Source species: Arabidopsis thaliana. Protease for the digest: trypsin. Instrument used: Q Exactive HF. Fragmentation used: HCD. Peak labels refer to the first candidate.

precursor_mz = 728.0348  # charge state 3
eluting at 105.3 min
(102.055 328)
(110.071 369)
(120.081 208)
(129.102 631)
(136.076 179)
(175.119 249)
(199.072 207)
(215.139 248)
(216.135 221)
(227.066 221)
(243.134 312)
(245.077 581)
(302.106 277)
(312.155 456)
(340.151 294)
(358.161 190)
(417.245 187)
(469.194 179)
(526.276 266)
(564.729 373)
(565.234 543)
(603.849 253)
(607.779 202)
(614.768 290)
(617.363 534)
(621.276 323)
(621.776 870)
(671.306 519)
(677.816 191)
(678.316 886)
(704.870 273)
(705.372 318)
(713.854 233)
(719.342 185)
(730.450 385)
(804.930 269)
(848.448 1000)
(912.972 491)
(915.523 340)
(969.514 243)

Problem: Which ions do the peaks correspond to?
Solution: 175.119 [y1 +R]; 417.245 [y3 +LE]; 617.363 [y5 +SI]; 730.450 [y6 +L]; 915.523 [y8 +NA]; 603.849 [y10++ +YK]; 704.870 [y12++ +SD]; 804.930 [y14++ +SL]; 848.448 [y15++ +S]; 912.972 [y16++ +E]; 969.514 [y17++ +I]; 245.077 [b2 +ED]; 358.161 [b3 +I]; 227.066 [b2-H2O]; 340.151 [b3-H2O]; 469.194 [b4-H2O]; 102.055 [a1]; 215.139 [int IE-CO]; 243.134 [int IE]; 136.076 [Imm-Y]; 705.372 [y12++ 13C]

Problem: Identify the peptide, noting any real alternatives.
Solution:
* EDIESSLSDYKNALSILER 0.99

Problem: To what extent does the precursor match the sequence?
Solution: Calc. m/z 728.0340, error +1.1 ppm.

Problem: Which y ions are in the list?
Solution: y1, y3, y5, y6, y8, y10, y12, y14, y15, y16 and y17.

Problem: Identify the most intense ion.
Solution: m/z 848.448, ion y15++, the last 15 residues (SSLSDYKNALSILER), charge 2+.

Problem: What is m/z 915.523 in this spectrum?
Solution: The annotation at m/z 915.523 is y8, which stands for the last 8 residues (NALSILER), charge 1+.